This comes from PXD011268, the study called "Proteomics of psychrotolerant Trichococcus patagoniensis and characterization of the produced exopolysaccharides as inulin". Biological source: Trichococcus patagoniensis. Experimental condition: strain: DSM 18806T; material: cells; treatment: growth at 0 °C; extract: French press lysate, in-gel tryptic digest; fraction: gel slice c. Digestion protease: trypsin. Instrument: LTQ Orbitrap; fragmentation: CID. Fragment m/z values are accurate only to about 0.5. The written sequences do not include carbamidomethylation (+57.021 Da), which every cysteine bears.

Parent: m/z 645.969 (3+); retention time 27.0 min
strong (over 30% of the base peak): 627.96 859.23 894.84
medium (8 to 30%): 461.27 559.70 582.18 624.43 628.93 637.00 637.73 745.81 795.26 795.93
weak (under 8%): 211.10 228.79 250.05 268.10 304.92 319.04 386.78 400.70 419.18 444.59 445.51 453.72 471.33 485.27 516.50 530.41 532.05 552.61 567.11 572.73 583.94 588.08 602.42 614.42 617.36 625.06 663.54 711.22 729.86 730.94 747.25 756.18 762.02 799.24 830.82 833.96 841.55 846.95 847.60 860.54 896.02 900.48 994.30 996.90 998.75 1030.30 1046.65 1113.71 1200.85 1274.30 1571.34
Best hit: FAGAVDTFSVEAM(ox)M(ox)KDGK (99%)
Modifications: oxidation on M13 and oxidation on M14
Calculated monoisotopic mass: 1934.8754 Da
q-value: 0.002
Source protein: Proline--tRNA ligase (proS, A0A2T5I971)
Residues: 200-217
Organism: Trichococcus patagoniensis
Fragment annotation:
* 471.33 = y(8)++
* 637.73 = y(11)++
* 830.82 = y(15)++
* 859.23 = y(16)++
* 894.84 = y(17)++
* 745.81 = y(13)++ or b(14)++
* 795.26 = y(14)++ or y(7)-NH3